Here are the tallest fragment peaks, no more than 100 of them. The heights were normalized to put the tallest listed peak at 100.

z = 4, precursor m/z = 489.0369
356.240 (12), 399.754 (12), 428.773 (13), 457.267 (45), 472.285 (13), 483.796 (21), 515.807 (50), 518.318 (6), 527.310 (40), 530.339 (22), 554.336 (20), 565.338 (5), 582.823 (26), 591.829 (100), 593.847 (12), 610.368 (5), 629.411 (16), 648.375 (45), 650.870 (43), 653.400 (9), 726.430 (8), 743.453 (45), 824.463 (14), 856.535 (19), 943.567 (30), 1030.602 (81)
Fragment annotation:
530.339  y4
629.411  y5
743.453  y6
856.535  y7
428.773  y7²⁺
943.567  y8
472.285  y8²⁺
1030.602  y9
515.807  y9²⁺
565.338  y10²⁺
593.847  y11²⁺
650.870  y13²⁺
554.336  b6
653.400  b7
824.463  b10
726.430  y6-NH3
Best match: GGLKTPVGGGVSSLNVNLRK
Probability correct: 0.99
Calculated mass: 1952.1167 Da | Matched intensity: 56% | Bonds covered: 10 of 19 | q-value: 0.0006 | Neutral mass: 1952.118 Da

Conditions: The sample analysed here came from Arabidopsis thaliana. Sample details: material: rosette leaf, StrepTactin affinity eluate. Digestion enzyme: trypsin. Spectra were acquired on Q Exactive.